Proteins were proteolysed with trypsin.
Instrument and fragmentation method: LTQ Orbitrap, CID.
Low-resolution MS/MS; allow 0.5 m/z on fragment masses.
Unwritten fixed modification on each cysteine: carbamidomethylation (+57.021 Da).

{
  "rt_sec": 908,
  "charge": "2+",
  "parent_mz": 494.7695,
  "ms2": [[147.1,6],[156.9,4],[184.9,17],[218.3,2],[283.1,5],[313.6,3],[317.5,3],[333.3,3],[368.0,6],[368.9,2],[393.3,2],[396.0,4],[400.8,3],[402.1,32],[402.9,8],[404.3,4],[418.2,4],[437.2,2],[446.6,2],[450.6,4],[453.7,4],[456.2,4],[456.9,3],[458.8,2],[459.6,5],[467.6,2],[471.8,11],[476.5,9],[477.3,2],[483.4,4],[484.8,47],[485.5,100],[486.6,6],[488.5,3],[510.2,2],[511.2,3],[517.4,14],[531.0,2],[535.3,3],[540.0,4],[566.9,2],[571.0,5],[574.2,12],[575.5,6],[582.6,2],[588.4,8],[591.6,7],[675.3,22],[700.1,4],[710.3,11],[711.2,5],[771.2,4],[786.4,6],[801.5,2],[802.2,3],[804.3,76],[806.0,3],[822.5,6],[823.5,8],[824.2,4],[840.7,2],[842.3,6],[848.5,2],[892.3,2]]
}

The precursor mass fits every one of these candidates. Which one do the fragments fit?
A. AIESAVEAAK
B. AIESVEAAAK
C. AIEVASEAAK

A, that is, AIESAVEAAK. The b and y ion matches total 16 for A, 12 for B and 13 for C.

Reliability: 0.99
Explained peaks: y1 147.1; y4 418.2; y5 517.4; y6 588.4; y7 675.3; y8 804.3; b2 184.9; b7 700.1; b8 771.2; b9 842.3; y8-H2O 786.4; prec-H2O(2+) 485.5